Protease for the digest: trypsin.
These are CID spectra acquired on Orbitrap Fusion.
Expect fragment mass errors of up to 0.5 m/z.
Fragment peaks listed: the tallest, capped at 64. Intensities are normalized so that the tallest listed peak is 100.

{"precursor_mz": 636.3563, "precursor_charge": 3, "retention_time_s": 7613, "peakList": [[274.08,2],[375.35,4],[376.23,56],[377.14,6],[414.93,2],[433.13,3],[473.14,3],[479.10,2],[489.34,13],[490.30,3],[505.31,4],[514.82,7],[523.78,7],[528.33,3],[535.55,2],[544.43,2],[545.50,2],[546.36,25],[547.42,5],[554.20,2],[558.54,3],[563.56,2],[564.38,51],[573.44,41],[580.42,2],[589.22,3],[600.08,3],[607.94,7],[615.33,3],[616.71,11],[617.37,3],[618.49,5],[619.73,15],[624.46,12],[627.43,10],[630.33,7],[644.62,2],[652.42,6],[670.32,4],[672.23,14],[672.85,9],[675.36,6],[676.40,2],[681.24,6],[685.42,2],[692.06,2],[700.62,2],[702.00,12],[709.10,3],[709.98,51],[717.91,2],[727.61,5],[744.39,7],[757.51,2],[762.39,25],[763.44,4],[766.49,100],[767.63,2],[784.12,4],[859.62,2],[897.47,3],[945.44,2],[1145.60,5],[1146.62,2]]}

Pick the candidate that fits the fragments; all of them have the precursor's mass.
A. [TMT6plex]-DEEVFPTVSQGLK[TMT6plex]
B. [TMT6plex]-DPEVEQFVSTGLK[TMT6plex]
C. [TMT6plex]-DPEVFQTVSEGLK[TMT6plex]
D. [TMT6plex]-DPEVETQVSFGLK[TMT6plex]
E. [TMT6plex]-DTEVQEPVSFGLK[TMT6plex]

Answer: C ([TMT6plex]-DPEVFQTVSEGLK[TMT6plex]). Matched b and y ions stand at 8 for A, 6 for B, 11 for C, 6 for D and 5 for E.

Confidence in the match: 99%
Labelled peaks: 376.23 (y1); 377.14 (y1 M+1); 489.34 (y2); 490.30 (y2 M+1); 523.78 (b7++); 528.33 (y3-H2O); 546.36 (y3); 547.42 (y3 M+1); 564.38 (b8-H2O++); 573.44 (b8++); 616.71 (b9++); 619.73 (y9++); 670.32 (b4); 672.23 (b10-H2O++); 675.36 (y4); 676.40 (y4 M+1); 709.98 (b11++); 744.39 (y5-H2O); 762.39 (y5); 763.44 (y5 M+1); 766.49 (b12++); 945.44 (b6); 1145.60 (b8); 1146.62 (b8 M+1)